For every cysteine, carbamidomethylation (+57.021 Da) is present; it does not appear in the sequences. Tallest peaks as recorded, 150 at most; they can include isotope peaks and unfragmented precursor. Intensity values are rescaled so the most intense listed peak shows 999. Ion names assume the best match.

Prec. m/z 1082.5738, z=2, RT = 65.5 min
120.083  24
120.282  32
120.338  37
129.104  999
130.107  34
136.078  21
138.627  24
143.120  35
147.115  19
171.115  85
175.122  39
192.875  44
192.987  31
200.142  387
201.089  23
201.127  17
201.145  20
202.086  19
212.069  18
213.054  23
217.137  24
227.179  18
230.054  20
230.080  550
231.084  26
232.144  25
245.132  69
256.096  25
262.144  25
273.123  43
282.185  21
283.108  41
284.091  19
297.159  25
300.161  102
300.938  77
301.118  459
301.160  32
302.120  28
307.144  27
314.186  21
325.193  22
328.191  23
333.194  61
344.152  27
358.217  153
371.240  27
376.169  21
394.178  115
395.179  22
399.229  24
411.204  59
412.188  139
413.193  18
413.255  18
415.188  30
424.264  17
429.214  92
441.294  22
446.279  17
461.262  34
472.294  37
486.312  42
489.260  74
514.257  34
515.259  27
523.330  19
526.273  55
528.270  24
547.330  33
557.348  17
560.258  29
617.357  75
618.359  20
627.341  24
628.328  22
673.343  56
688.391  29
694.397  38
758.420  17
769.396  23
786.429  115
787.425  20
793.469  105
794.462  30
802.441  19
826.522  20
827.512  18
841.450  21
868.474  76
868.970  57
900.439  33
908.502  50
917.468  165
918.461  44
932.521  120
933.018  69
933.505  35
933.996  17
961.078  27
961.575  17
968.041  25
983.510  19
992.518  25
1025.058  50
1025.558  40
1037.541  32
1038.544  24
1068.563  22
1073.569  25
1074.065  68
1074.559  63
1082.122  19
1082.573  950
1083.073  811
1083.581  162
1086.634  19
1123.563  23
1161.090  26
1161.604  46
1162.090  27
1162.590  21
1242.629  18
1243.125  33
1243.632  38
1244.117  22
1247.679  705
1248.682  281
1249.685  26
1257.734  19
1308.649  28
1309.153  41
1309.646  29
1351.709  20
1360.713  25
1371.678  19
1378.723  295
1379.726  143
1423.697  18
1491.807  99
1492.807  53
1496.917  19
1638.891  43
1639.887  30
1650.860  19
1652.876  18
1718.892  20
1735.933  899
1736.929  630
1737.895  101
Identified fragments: 175.122 is y1 +R, 232.144 is y2 +G, 333.194 is y3 +T, 446.279 is y4 +I, 547.330 is y5 +T, 694.397 is y6 +F, 793.469 is y7 +V, 908.502 is y8 +D, 1037.541 is y9 +E, 1247.679 is y11 +PI, 1378.723 is y12 +M, 1491.807 is y13 +L, 1638.891 is y14 +F, 1735.933 is y15 +P, 868.474 is y15++, 932.521 is y16++ +K, 968.041 is y17++ +A, 1025.058 is y18++ +N, 230.080 is b2 +DN, 301.118 is b3 +A, 429.214 is b4 +K, 526.273 is b5 +P, 673.343 is b6 +F, 786.429 is b7 +L, 917.468 is b8 +M, 1371.678 is b12, 1360.713 is y12-H2O, 1718.892 is y15-NH3, 212.069 is b2-H2O, 213.054 is b2-NH3, 283.108 is b3-H2O, 284.091 is b3-NH3, 411.204 is b4-H2O, 412.188 is b4-NH3, 769.396 is b7-NH3, 900.439 is b8-NH3, 202.086 is a2, 273.123 is a3, 1073.569 is precursor-H2O++, 1074.065 is precursor-NH3++, 1082.573 is precursor++, 200.142 is int(AK), 217.137 is int(PF-CO), 245.132 is int(PF), 314.186 is int(NAK), 344.152 is int(EDV), 358.217 is int(PFL), 486.312 is int(KPFL), 489.260 is int(PFLM), 120.083 is Imm-F, 201.145 is int(AK) isotope, 231.084 is b2 isotope, 302.120 is b3 isotope, 413.193 is b4-NH3 isotope, 787.425 is b7 isotope, 868.970 is y15++ isotope, 933.018 is y16++ isotope, 1025.558 is y18++ isotope, 1038.544 is y9 isotope, 1074.559 is precursor-NH3++ isotope, 1083.073 is precursor++ isotope, 1083.581 is precursor++ 2nd isotope, 1248.682 is y11 isotope, 1249.685 is y11 2nd isotope, 1379.726 is y12 isotope, 1492.807 is y13 isotope, 1639.887 is y14 isotope, 1736.929 is y15 isotope
Peptide call: DNAKPFLMPIEDVFTITGR 0.99
Elemental formula: C98H154N24O29S; Calculated mass: 2163.1034 Da; Backbone bonds with an ion: 17 of 18; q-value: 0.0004; Protein: Elongation factor Tu (tuf, A0AAW8R7R3); Neutral mass: 2163.133 Da; Stretches of unproven order: P9-I10

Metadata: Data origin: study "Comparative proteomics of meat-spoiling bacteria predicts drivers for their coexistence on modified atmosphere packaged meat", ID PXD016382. Sample details: material: bacterial cells; medium: meat simulation medium; time: exponential growth phase. The proteins underwent trypsin digestion. The instrument in this experiment was Q Exactive HF-X; ions were fragmented by HCD.